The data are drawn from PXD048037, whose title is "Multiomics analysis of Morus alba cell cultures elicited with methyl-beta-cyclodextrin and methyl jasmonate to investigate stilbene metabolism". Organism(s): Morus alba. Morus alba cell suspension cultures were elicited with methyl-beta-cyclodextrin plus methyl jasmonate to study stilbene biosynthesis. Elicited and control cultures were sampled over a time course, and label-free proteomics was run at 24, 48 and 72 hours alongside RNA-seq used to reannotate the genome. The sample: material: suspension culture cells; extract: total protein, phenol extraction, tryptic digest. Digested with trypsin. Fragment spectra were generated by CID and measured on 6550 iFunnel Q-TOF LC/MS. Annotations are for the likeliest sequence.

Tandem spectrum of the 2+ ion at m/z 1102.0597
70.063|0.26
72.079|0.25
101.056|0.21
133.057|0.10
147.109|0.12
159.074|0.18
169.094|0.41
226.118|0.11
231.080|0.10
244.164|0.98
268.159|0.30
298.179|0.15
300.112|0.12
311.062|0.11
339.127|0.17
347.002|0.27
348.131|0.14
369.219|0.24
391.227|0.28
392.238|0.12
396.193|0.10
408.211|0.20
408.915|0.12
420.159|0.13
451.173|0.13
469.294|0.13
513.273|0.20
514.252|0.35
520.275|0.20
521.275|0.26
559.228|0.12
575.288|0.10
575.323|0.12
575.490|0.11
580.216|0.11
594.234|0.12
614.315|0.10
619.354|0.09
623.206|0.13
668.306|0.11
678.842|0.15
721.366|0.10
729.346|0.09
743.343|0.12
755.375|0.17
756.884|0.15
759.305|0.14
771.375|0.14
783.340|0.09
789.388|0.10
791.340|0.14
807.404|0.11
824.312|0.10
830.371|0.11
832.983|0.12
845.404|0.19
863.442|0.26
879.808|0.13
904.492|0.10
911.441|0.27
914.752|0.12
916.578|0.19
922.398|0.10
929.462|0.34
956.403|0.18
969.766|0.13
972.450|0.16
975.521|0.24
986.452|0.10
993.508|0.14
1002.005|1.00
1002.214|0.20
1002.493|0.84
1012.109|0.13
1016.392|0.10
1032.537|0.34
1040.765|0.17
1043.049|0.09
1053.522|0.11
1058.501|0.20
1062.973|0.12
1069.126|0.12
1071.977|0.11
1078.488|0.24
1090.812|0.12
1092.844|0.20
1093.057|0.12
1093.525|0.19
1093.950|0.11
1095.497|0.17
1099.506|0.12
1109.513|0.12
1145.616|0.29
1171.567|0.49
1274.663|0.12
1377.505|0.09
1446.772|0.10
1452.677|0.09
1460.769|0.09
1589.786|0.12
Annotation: 244.164 (y2 +PK), 391.227 (y3 +F), 520.275 (y4 +E), 619.354 (y5 +V), 904.492 (y8 +GDL), 975.521 (y9 +A), 1032.537 (y10 +G), 1145.616 (y11 +I), 1274.663 (y12 +E), 1460.769 (y14 +SV), 1589.786 (y15 +E), 1002.005 (y20^2), 298.179 (b3 +VTP), 369.219 (b4 +A), 513.273 (b6 +GS), 614.315 (b7 +T), 743.343 (b8 +E), 929.462 (b10 +SV), 1058.501 (b11 +E), 1171.567 (b12 +I), 993.508 (y20-17^2), 911.441 (b10-18), 1093.057 (parent-18^2), 226.118 (PAG internal), 70.063 (immonium P), 72.079 (immonium V)
Candidates, best first:
1) VTPAGSTESVEIGAGDLVEFPK, 99%
PTMs: none; Chemical formula: C97H155N23O35; Monoisotopic mass: 2202.1056 Da; Precursor error: -0.3 ppm; Share of listed intensity explained: 37%; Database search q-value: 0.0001; Protein match: (S)-ureidoglycine aminohydrolase cupin domain-containing protein (L484_025166, W9RZP3); Order taken from the database: V1-T2, G5-S6, S9-V10, G15-L17, P21-K22